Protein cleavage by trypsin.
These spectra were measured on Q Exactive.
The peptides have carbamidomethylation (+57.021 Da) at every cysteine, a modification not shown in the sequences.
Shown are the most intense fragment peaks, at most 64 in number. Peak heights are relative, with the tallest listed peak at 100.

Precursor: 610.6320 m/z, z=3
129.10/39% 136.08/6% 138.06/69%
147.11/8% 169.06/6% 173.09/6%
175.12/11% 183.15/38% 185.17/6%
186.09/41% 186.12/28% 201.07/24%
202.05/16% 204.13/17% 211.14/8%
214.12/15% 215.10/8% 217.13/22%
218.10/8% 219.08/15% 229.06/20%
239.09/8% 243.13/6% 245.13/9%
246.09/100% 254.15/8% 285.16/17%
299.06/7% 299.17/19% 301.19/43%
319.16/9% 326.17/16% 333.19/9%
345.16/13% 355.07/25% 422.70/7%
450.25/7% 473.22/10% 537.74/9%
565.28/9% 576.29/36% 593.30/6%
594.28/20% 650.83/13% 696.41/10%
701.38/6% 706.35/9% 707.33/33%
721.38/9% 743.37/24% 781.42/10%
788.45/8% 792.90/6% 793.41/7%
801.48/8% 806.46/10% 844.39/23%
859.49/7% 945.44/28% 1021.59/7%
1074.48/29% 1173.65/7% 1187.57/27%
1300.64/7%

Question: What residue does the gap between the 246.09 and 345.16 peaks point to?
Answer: The step is 99.07; valine (V) has residue mass 99.07 and matches it.

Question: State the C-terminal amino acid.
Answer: R, arginine.

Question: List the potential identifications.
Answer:
  MNVGQILETHMGWASR (very high, 99%)

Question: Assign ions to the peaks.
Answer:
b2	246.09
GQ internal	186.09
y5	576.29
y6	707.33
y9	1074.48
y8	945.44
NV-CO internal	186.12
y10	1187.57
y13++	743.37
y7	844.39
b2-NH3	229.06
y10++	594.28
GQI internal	299.17
VGQ internal	285.16
NV internal	214.12
b3	345.16
y11++	650.83
y1	175.12
y8++	473.22
y12-NH3++	706.35
y3	333.19
y9++	537.74
a2	218.10
y7++	422.70
y11	1300.64
LE internal	243.13
y14++	792.90

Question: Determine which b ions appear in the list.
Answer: b2 and b3.

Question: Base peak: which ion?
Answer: At m/z 246.09: b2, corresponding to the first 2 residues (MN), charge 1+.

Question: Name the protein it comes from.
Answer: DNA-directed RNA polymerase subunit beta (rpoB, A1B015), residues 1143 to 1158.

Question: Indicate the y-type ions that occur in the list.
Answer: y1, y3, y5, y6, y7, y8, y9, y10, y11, y13 and y14.